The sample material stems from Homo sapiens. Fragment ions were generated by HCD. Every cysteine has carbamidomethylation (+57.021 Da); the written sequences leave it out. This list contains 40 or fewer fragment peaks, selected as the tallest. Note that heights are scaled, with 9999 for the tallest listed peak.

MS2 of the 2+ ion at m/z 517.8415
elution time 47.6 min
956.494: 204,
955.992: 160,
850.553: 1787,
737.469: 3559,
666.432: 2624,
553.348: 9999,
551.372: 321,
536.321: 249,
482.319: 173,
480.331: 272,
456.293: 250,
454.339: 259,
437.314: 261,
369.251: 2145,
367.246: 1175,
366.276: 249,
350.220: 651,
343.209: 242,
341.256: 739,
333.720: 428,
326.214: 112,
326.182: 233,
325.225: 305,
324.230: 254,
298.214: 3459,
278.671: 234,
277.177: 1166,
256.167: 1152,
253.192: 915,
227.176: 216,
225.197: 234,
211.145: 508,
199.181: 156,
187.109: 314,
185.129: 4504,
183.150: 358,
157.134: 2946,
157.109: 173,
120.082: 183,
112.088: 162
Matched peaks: 187.109: y2, 343.209: y3, 456.293: y4, 553.348: y5, 277.177: y5^2, 666.432: y6, 333.720: y6^2, 737.469: y7, 850.553: y8, 482.319: y9^2, 185.129: b2, 298.214: b3, 369.251: b4, 326.182: y3-NH3, 536.321: y5-NH3, 157.134: a2, 341.256: a4, 183.150: internal LP-CO, 199.181: internal LL-CO, 211.145: internal LP, 227.176: internal LL, 324.230: internal LPI, 367.246: internal PIR, 480.331: internal LPIR, 112.088: imm(R-NH3)
Ranking:
1) ALLALPIRPA | 99%
Share of listed intensity explained: 88%
Protein match: Retrotransposon Gag-like protein 8C (RTL8C, A6ZKI3)
Taxon: Homo sapiens